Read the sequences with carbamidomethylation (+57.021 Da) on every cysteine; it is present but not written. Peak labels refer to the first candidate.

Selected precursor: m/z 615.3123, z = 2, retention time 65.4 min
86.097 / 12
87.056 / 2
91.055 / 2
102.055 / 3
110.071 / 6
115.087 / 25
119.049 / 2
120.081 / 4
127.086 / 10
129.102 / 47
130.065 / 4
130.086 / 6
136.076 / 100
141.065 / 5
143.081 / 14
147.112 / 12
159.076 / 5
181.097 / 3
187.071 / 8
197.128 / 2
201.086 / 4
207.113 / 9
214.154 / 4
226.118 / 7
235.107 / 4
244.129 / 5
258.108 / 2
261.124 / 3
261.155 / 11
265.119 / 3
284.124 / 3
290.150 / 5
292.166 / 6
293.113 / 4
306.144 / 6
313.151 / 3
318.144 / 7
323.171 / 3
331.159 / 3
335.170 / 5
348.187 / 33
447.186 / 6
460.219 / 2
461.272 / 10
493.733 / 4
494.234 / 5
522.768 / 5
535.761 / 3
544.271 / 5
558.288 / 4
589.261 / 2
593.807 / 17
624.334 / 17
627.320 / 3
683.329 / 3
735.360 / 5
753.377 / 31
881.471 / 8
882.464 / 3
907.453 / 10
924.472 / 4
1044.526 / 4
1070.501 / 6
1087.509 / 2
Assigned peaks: 147.112 (y1 +K) | 261.155 (y2 +N) | 348.187 (y3 +S) | 461.272 (y4 +I) | 624.334 (y5 +Y) | 753.377 (y6 +E) | 881.471 (y7 +K) | 1044.526 (y8 +Y) | 522.768 (y8^2+) | 558.288 (y9^2+ +A) | 129.102 (y1-18) | 130.086 (y1-17) | 244.129 (y2-17) | 331.159 (y3-17) | 735.360 (y6-18) | 460.219 (b4-17) | 589.261 (b5-17) | 87.056 (a1) | 207.113 (int(AY-28)) | 235.107 (int(AY)) | 265.119 (int(EY-28)) | 292.166 (int(YK)) | 293.113 (int(EY)) | 86.097 (immonium L/I) | 102.055 (immonium E) | 136.076 (immonium Y)
Match: [Carbamyl]-AAYKEYISNK, 99%
Formula: C55H84N14O18
Intensity explained: 62%
Bond coverage: 9 of 9
From protein: Nucleolar transcription factor 1 (UBTF, P17480)
Location: 643-652
Species: Homo sapiens
Order taken from the database: none

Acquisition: Sample origin: Homo sapiens. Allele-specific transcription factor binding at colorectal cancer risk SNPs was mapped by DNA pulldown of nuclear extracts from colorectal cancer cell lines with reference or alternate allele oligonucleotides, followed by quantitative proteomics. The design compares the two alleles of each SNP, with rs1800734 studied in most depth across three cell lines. Recorded for this sample: strain: LoVo. Proteolysis: trypsin. Precursor fragmentation: HCD.